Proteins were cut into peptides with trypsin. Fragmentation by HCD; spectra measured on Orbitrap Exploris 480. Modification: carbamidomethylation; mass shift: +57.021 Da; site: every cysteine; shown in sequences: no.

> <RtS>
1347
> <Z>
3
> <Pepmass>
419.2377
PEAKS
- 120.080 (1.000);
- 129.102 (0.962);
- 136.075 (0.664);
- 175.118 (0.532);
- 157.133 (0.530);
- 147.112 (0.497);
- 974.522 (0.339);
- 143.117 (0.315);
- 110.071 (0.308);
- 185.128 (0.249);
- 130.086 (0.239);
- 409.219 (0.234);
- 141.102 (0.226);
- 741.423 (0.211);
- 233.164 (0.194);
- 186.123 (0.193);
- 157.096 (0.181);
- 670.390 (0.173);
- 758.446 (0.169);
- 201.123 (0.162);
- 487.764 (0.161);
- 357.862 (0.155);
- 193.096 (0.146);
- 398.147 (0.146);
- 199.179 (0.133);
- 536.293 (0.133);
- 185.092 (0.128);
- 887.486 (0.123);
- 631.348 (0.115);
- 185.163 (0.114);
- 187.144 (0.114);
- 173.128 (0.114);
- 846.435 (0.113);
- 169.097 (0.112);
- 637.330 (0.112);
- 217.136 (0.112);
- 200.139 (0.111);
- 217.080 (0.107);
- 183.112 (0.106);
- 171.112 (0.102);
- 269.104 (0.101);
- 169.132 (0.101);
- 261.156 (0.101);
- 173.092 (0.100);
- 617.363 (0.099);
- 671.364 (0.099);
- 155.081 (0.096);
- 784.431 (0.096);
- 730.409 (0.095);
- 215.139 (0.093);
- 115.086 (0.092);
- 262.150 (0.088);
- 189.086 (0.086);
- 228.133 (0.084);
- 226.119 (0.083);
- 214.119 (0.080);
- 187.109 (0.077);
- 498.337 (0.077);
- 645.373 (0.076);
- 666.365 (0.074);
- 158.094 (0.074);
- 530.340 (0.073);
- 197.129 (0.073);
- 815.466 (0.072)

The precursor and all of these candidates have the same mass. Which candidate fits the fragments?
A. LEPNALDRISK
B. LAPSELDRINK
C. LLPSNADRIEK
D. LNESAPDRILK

B - LAPSELDRINK.

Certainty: 99%
Assigned peaks: 129.102 -> y1-H2O+; 130.086 -> y1-NH3+; 147.112 -> y1+; 157.133 -> a2+; 185.128 -> b2+; 261.156 -> y2+; 357.862 -> y9+++; 487.764 -> y8++; 530.340 -> y4+; 536.293 -> y9++; 645.373 -> y5+; 741.423 -> y6-NH3+; 758.446 -> y6+; 887.486 -> y7+; 974.522 -> y8+